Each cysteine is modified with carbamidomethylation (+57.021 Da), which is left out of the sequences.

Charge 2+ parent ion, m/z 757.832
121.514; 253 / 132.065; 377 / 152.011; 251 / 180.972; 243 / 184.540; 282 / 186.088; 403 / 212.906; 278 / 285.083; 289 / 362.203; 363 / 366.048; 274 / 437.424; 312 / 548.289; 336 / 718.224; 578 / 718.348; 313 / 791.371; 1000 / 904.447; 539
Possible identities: {"ANM(ox)DYINEWNTK": "90%"}
Formula: C65H95N17O23S
Calculated monoisotopic mass: 1513.6507 Da
Matched intensity: 43%
Backbone bonds with an ion: 5 of 11
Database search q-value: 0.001
Protein: Cysteine proteinase 6 (cprF, Q94503)
Annotation:
362.203 y3
548.289 y4
791.371 y6
904.447 y7
186.088 b2

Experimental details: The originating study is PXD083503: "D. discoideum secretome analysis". This one is from Dictyostelium discoideum. The study asks which proteins starved Dictyostelium discoideum amoebae secrete, to list candidate bacteriolytic effectors acting against Pseudomonas aeruginosa. Secreted proteins from a cell-free supernatant of starved cells were identified by LC-MS/MS in a single run. Sample conditions: material: culture supernatant (secretome); treatment: starvation; time: 6 h; medium: phosphate buffer-sorbitol with 100 µM CaCl2. Proteins were cut into peptides with trypsin. MS used: Q Exactive.